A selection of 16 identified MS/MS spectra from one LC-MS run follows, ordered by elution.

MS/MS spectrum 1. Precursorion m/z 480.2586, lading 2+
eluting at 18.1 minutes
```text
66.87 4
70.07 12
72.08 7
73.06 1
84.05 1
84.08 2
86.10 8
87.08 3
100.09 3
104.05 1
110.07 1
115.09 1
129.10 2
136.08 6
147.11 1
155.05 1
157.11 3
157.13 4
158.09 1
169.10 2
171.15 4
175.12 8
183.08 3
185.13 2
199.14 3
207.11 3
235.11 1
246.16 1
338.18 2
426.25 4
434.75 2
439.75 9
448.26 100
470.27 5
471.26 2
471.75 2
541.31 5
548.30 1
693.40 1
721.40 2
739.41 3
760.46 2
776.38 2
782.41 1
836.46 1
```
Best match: RALEAPM[+15.9949]R
Chance of being right: 0.90
Ions assigned:
m/z 70.07: P immonium
m/z 84.05: E-H2O immonium
m/z 86.10: L/I immonium
m/z 104.05: M immonium
m/z 157.11: y1-H2O
m/z 158.09: y1-NH3
m/z 175.12: y1
m/z 426.25: y4-CH4SO
m/z 448.26: precursor-CH4SO(2+)
m/z 470.27: b4
m/z 471.26: precursor-H2O(2+)
m/z 471.75: precursor-NH3(2+)
m/z 541.31: b5
m/z 721.40: b7-CH4SO
m/z 739.41: y7-CH4SO

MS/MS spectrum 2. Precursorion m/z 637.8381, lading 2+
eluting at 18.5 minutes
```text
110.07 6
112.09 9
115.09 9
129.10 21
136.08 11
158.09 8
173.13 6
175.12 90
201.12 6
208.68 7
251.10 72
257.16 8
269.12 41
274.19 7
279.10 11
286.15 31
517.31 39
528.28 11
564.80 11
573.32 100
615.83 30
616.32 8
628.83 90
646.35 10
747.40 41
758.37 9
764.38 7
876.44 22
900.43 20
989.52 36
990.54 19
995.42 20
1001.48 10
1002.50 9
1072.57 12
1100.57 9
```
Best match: ERIETEAATVR
Chance of being right: 0.99
Ions assigned:
m/z 112.09: R-NH3 immonium
m/z 158.09: y1-NH3
m/z 173.13: internal TV-CO
m/z 175.12: y1
m/z 201.12: internal TV
m/z 257.16: y2-NH3
m/z 269.12: b2-NH3
m/z 274.19: y2
m/z 286.15: b2
m/z 517.31: y5
m/z 528.28: b4
m/z 564.80: y10-NH3(2+)
m/z 573.32: y10(2+)
m/z 628.83: precursor-H2O(2+)
m/z 646.35: y6
m/z 747.40: y7
m/z 758.37: b6
m/z 876.44: y8
m/z 900.43: b8
m/z 989.52: y9
m/z 1001.48: b9

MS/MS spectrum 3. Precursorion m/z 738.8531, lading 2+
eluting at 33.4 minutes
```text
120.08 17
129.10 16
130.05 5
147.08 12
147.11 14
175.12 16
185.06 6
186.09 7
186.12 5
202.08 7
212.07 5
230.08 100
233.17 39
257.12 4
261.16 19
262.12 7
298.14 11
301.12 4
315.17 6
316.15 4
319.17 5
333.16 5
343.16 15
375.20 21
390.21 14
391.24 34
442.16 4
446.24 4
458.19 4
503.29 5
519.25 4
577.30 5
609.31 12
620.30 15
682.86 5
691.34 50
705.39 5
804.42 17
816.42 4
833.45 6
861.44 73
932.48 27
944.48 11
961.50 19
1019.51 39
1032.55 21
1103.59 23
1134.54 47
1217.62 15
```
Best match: DNIDSAGIATEAGSR
Chance of being right: 0.99
Ions assigned:
m/z 175.12: y1
m/z 202.08: a2
m/z 212.07: b2-H2O
m/z 230.08: b2
m/z 298.14: internal IDS-H2O
m/z 315.17: a3
m/z 316.15: internal IDS
m/z 319.17: y3
m/z 343.16: b3
m/z 390.21: y4
m/z 458.19: b4
m/z 519.25: y5
m/z 620.30: y6
m/z 691.34: y7
m/z 804.42: y8
m/z 861.44: y9
m/z 932.48: y10
m/z 1019.51: y11
m/z 1134.54: y12
Looks chimeric with: IFNAAQQEGKPFK (2+), giving y1 147.11, b2 261.16, b3 375.20, y3 391.24, b4 446.24, y6 705.39, y7 833.45, y8 961.50, y9 1032.55, y10 1103.59

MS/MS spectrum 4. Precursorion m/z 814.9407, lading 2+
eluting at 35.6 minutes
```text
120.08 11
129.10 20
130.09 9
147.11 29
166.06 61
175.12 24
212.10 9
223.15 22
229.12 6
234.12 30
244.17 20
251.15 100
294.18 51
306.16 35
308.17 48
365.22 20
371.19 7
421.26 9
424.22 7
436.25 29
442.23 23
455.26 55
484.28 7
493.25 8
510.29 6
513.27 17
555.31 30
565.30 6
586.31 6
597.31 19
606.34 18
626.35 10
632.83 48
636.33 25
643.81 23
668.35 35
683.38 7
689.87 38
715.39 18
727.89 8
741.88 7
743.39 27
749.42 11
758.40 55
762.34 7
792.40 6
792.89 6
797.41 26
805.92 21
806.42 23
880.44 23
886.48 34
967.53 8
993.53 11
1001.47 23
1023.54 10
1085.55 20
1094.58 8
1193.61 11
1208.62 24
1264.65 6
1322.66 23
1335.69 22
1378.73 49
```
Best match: IHGLNAHHIAEAAFK
Chance of being right: 0.99
Ions assigned:
m/z 120.08: F immonium
m/z 129.10: y1-H2O
m/z 130.09: y1-NH3
m/z 147.11: y1
m/z 223.15: a2
m/z 251.15: b2
m/z 294.18: y2
m/z 308.17: b3
m/z 365.22: y3
m/z 421.26: b4
m/z 436.25: y4
m/z 565.30: y5
m/z 597.31: b11(2+)
m/z 606.34: b6
m/z 632.83: b12(2+)
m/z 636.33: y6
m/z 668.35: b13(2+)
m/z 689.87: y13(2+)
m/z 715.39: a7
m/z 741.88: b14(2+)
m/z 743.39: b7
m/z 749.42: y7
m/z 758.40: y14(2+)
m/z 805.92: precursor-H2O(2+)
m/z 806.42: precursor-NH3(2+)
m/z 880.44: b8
m/z 886.48: y8
m/z 993.53: b9
m/z 1023.54: y9
m/z 1094.58: y10
m/z 1193.61: b11
m/z 1208.62: y11
m/z 1264.65: b12
m/z 1335.69: b13
m/z 1378.73: y13

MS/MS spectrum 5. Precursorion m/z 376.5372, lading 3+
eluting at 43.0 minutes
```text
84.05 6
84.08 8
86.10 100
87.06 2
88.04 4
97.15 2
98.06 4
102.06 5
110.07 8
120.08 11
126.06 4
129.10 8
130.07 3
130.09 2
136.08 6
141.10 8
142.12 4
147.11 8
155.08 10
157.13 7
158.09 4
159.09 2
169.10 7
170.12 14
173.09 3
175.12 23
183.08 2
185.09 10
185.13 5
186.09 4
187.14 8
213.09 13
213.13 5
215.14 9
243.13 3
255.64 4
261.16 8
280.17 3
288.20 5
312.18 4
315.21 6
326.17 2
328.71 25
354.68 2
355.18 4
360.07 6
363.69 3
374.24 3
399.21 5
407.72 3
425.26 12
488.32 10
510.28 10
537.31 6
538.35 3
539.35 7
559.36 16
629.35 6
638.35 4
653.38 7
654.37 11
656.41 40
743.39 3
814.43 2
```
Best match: EAIANGFHLR
Chance of being right: 0.99
Ions assigned:
m/z 84.05: E-H2O immonium
m/z 86.10: L/I immonium
m/z 87.06: N immonium
m/z 102.06: a1
m/z 110.07: H immonium
m/z 120.08: F immonium
m/z 158.09: y1-NH3
m/z 173.09: a2
m/z 175.12: y1
m/z 183.08: b2-H2O
m/z 213.13: y3(2+)
m/z 288.20: y2
m/z 363.69: y6-NH3(2+)
m/z 399.21: y7-NH3(2+)
m/z 407.72: y7(2+)
m/z 425.26: y3
m/z 629.35: y5
m/z 743.39: y6
m/z 814.43: y7

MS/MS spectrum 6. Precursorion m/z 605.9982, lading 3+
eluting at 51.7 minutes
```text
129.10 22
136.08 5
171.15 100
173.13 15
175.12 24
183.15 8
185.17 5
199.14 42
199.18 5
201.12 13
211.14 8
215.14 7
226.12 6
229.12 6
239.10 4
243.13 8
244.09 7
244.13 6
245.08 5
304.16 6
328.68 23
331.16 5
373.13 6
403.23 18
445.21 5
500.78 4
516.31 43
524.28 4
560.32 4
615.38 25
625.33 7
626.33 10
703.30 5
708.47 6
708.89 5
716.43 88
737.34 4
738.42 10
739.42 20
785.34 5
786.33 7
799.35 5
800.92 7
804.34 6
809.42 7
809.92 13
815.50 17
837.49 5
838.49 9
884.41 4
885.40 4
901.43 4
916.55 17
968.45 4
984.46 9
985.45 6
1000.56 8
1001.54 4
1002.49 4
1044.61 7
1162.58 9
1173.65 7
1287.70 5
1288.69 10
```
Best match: VVSDKNEQTVTVLVER
Chance of being right: 0.99
Ions assigned:
m/z 171.15: a2
m/z 173.13: internal TV-CO
m/z 175.12: y1
m/z 199.14: b2
m/z 201.12: internal TV
m/z 229.12: internal VE
m/z 244.09: internal NE
m/z 244.13: internal DK
m/z 304.16: y2
m/z 331.16: internal SDK
m/z 403.23: y3
m/z 516.31: y4
m/z 615.38: y5
m/z 625.33: b6-H2O
m/z 716.43: y6
m/z 800.92: y14-NH3(2+)
m/z 809.42: y14(2+)
m/z 809.92: y14(2+) iso1
m/z 815.50: y7
m/z 916.55: y8
m/z 984.46: b9-NH3
m/z 1044.61: y9
m/z 1173.65: y10
m/z 1287.70: y11

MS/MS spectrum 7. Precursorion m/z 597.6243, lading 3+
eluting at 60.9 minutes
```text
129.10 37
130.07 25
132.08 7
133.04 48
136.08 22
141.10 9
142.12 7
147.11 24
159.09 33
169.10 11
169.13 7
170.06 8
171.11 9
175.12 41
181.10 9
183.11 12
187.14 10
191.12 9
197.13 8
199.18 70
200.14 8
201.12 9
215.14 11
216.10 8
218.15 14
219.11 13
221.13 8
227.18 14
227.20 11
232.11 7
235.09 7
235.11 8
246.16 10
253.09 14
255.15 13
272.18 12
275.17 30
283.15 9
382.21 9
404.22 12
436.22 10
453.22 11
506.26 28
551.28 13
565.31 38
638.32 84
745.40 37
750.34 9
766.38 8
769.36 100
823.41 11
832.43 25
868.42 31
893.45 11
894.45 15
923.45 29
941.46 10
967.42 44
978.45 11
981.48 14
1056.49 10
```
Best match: LGIHGSPTC[+57.0215]VMSFEGAK
Chance of being right: 0.99
Ions assigned:
m/z 129.10: y1-H2O
m/z 133.04: C(cam) immonium
m/z 147.11: y1
m/z 171.11: b2
m/z 200.14: y2-H2O
m/z 201.12: y2-NH3
m/z 218.15: y2
m/z 275.17: y3
m/z 382.21: b8(2+)
m/z 404.22: y4
m/z 453.22: b9-H2O(2+)
m/z 551.28: y5
m/z 565.31: b6
m/z 638.32: y6
m/z 745.40: b8-H2O
m/z 769.36: y7
m/z 868.42: y8
m/z 923.45: b9

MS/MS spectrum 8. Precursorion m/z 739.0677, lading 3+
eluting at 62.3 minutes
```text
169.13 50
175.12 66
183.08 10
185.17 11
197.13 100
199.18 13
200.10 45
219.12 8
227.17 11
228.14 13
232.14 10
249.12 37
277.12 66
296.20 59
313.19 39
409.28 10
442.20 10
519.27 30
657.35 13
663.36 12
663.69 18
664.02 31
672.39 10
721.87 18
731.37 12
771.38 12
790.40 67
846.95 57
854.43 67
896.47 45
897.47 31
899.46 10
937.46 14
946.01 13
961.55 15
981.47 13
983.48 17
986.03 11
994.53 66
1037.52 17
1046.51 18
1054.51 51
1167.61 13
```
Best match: AGVPVVLHEMRPQVATFAHR
Chance of being right: 0.90
Ions assigned:
m/z 175.12: y1
m/z 228.14: b3
m/z 296.20: internal VPV
m/z 409.28: internal PVVL
m/z 657.35: y11(2+)
m/z 663.36: y17(3+)
m/z 663.69: y17(3+) iso1
m/z 664.02: y17(3+) iso2
m/z 721.87: y12(2+)
m/z 790.40: y13(2+)
m/z 846.95: y14(2+)
m/z 896.47: y15(2+)
m/z 946.01: y16(2+)
m/z 986.03: y17-NH3(2+)
m/z 994.53: y17(2+)

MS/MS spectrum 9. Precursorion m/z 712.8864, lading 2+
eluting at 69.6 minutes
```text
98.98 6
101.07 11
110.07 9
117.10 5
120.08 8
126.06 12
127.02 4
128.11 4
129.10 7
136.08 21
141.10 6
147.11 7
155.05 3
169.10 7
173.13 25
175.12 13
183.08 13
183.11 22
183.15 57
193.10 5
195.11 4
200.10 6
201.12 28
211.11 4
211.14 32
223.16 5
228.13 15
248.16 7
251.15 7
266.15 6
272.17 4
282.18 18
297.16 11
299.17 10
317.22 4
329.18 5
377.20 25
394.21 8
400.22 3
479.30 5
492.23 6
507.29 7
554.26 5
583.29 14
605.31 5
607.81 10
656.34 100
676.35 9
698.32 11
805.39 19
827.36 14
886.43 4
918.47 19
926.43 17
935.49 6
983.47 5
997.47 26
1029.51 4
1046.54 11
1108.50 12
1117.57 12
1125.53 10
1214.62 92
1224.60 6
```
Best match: LPPAQIEAIDMAR
Chance of being right: 0.90
Ions assigned:
m/z 101.07: Q immonium
m/z 141.10: internal PA-CO
m/z 169.10: internal PA
m/z 175.12: y1
m/z 183.15: a2
m/z 195.11: internal PP
m/z 200.10: internal AQ
m/z 211.14: b2
m/z 266.15: internal PPA
m/z 297.16: internal PAQ
m/z 377.20: y3
m/z 394.21: internal PPAQ
m/z 479.30: a5
m/z 507.29: b5
m/z 605.31: y5
m/z 607.81: y11(2+)
m/z 656.34: y12(2+)
m/z 676.35: y6
m/z 805.39: y7
m/z 918.47: y8
m/z 1029.51: y9-NH3
m/z 1046.54: y9
m/z 1117.57: y10
m/z 1214.62: y11
Looks chimeric with: VTVQAVEDGFMTK (2+), giving y1 147.11, b2 201.12, y2 248.16, y5 583.29, y6 698.32, y7 827.36, y8 926.43, y9 997.47, y10 1125.53, y11 1224.60

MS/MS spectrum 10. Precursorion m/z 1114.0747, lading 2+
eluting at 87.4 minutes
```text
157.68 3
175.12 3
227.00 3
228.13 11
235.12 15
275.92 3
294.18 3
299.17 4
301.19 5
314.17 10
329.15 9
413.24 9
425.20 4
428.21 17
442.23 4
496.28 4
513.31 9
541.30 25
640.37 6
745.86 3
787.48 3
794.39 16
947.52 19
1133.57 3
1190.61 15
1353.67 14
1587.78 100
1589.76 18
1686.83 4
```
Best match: VQAELVPHYGADC[+57.0215]PVAVVFR
Chance of being right: 0.99
Ions assigned:
m/z 175.12: y1
m/z 228.13: b2
m/z 235.12: internal PH
m/z 299.17: b3
m/z 314.17: internal AEL
m/z 329.15: internal QAE
m/z 413.24: internal AELV
m/z 428.21: b4
m/z 442.23: internal QAEL
m/z 513.31: a5
m/z 541.30: b5
m/z 640.37: b6
m/z 745.86: y13(2+)
m/z 787.48: y7
m/z 794.39: y14(2+)
m/z 947.52: y8
m/z 1133.57: y10
m/z 1190.61: y11
m/z 1353.67: y12
m/z 1587.78: y14
m/z 1686.83: y15

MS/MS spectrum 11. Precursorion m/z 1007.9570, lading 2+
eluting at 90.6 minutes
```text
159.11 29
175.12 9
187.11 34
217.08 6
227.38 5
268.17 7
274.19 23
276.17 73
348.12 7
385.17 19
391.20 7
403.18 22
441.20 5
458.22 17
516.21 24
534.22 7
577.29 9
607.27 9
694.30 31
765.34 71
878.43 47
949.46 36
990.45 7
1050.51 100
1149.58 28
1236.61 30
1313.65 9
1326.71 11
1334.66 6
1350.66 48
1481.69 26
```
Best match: SVTDMMNSVTAIASSEDTR
Chance of being right: 0.99
Ions assigned:
m/z 159.11: a2
m/z 175.12: y1
m/z 187.11: b2
m/z 217.08: internal TD
m/z 276.17: y2
m/z 348.12: internal TDM
m/z 385.17: b4-H2O
m/z 391.20: y3
m/z 403.18: b4
m/z 516.21: b5-H2O
m/z 534.22: b5
m/z 607.27: y5
m/z 694.30: y6
m/z 765.34: y7
m/z 878.43: y8
m/z 949.46: y9
m/z 1050.51: y10
m/z 1149.58: y11
m/z 1236.61: y12
m/z 1350.66: y13
m/z 1481.69: y14

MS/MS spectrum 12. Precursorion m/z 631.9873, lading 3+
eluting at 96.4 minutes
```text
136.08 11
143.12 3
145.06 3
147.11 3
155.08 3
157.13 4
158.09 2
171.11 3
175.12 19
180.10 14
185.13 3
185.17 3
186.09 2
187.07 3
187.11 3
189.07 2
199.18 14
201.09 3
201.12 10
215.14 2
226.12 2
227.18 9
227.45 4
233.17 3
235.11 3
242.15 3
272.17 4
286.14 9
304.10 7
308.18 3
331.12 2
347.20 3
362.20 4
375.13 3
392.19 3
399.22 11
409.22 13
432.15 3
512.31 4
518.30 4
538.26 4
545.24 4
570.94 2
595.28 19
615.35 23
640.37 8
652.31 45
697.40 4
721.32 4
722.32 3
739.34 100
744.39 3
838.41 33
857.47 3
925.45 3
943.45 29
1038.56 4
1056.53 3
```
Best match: LLGDLGAGMDIVSGGEYAR
Chance of being right: 0.99
Ions assigned:
m/z 136.08: Y immonium
m/z 143.12: internal LG-CO
m/z 145.06: internal SG
m/z 158.09: y1-NH3
m/z 171.11: internal LG
m/z 175.12: y1
m/z 186.09: internal GAG
m/z 187.07: internal GE
m/z 187.11: internal VS
m/z 189.07: internal GM
m/z 199.18: a2
m/z 227.18: b2
m/z 235.11: internal YA
m/z 242.15: internal LGA
m/z 286.14: internal LGD
m/z 304.10: internal GMD
m/z 331.12: internal SGGE
m/z 375.13: internal AGMD
m/z 392.19: y3-NH3
m/z 399.22: b4
m/z 409.22: y3
m/z 512.31: b5
m/z 538.26: y4
m/z 595.28: y5
m/z 640.37: b7
m/z 652.31: y6
m/z 721.32: y7-H2O
m/z 722.32: y7-NH3
m/z 739.34: y7
m/z 838.41: y8
m/z 925.45: b10-H2O
m/z 943.45: b10

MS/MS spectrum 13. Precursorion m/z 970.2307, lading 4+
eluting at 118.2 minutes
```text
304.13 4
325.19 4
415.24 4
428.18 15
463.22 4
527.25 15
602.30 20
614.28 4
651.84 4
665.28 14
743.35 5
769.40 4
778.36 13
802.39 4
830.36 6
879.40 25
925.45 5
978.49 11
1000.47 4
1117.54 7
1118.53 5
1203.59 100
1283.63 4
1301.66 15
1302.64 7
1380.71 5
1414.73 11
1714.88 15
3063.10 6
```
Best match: DKAGDTLTLSDIAISGGVPDSQVSFSIPQVTLSDSGDGK
Chance of being right: 0.90
Ions assigned:
m/z 325.19: internal PQV
m/z 428.18: internal PDSQ
m/z 463.22: y5
m/z 527.25: internal PDSQV
m/z 602.30: y12(2+)
m/z 614.28: internal PDSQVS
m/z 665.28: y7
m/z 778.36: y8
m/z 879.40: y9
m/z 1117.54: b11
m/z 1203.59: y12
m/z 1301.66: b13
m/z 1714.88: b18

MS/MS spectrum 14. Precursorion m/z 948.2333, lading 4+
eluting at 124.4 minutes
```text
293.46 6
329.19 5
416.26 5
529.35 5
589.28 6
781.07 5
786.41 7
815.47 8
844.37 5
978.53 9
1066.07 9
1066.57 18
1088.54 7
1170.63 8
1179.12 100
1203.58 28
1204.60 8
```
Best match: MILC[+57.0215]AGESLIDMVPEGANYRPLPGGAVYNTAIALGR
Chance of being right: 0.90
Ions assigned:
m/z 416.26: y4
m/z 529.35: y5
m/z 589.28: b5
m/z 786.41: y23(3+)
m/z 815.47: y8
m/z 844.37: b8-H2O
m/z 978.53: y9
m/z 1066.07: y21(2+)
m/z 1066.57: y21(2+) iso1
m/z 1088.54: b10
m/z 1179.12: y23(2+)
m/z 1203.58: b11

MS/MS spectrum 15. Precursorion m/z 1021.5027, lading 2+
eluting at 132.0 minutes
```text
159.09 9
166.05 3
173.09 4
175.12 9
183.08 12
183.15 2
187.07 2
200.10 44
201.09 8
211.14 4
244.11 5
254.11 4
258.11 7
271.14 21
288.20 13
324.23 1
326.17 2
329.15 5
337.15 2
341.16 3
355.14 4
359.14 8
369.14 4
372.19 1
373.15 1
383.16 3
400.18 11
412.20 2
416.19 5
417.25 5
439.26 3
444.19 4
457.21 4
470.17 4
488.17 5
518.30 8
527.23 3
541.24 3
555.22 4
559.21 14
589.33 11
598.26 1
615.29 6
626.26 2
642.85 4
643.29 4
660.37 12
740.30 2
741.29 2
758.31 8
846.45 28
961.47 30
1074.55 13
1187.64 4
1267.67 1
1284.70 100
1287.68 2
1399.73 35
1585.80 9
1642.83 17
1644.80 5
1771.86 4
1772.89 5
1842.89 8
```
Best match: AQAEGWDPLIDWAATELR
Chance of being right: 0.99
Ions assigned:
m/z 159.09: W immonium
m/z 173.09: internal AT
m/z 175.12: y1
m/z 183.08: b2-NH3
m/z 183.15: internal PL-CO
m/z 187.07: internal EG
m/z 200.10: b2
m/z 201.09: internal AE
m/z 211.14: internal PL
m/z 244.11: internal GW
m/z 254.11: b3-NH3
m/z 258.11: internal AEG
m/z 271.14: b3
m/z 288.20: y2
m/z 324.23: internal PLI
m/z 326.17: internal DPL
m/z 329.15: internal QAE
m/z 355.14: internal EGW-H2O
m/z 359.14: internal GWD
m/z 372.19: a4
m/z 373.15: internal EGW
m/z 383.16: b4-NH3
m/z 400.18: b4
m/z 417.25: y3
m/z 439.26: internal DPLI
m/z 444.19: internal AEGW
m/z 457.21: b5
m/z 488.17: internal EGWD
m/z 518.30: y4
m/z 589.33: y5
m/z 615.29: a6
m/z 626.26: b6-NH3
m/z 642.85: y11(2+)
m/z 643.29: b6
m/z 660.37: y6
m/z 740.30: b7-H2O
m/z 741.29: b7-NH3
m/z 758.31: b7
m/z 846.45: y7
m/z 961.47: y8
m/z 1074.55: y9
m/z 1187.64: y10
m/z 1267.67: y11-NH3
m/z 1284.70: y11
m/z 1399.73: y12
m/z 1585.80: y13
m/z 1642.83: y14
m/z 1771.86: y15
m/z 1842.89: y16

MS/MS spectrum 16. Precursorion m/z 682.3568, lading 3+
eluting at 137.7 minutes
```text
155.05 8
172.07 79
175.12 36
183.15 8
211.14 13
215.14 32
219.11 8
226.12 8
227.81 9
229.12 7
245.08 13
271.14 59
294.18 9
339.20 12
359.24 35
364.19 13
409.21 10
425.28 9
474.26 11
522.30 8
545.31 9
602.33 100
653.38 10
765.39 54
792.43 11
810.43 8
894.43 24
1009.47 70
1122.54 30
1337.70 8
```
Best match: GNVIDPLTLIDEYGADALR
Chance of being right: 0.99
Ions assigned:
m/z 155.05: b2-NH3
m/z 172.07: b2
m/z 175.12: y1
m/z 183.15: internal PL-CO
m/z 211.14: internal PL
m/z 215.14: internal LT
m/z 229.12: internal ID
m/z 245.08: internal DE
m/z 271.14: b3
m/z 359.24: y3
m/z 425.28: internal PLTL
m/z 474.26: y4
m/z 545.31: y5
m/z 602.33: y6
m/z 653.38: internal PLTLID
m/z 765.39: y7
m/z 792.43: b8-H2O
m/z 810.43: b8
m/z 894.43: y8
m/z 1009.47: y9
m/z 1122.54: y10

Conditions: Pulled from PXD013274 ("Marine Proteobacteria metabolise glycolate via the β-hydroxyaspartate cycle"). Taxonomy: Paracoccus denitrificans PD1222. Experimental condition: strain: PD1222; material: cells; time: mid-exponential phase; extract: SDS lysate, tryptic peptides (SP3). The digesting enzyme was trypsin. The measurements were made on Q Exactive.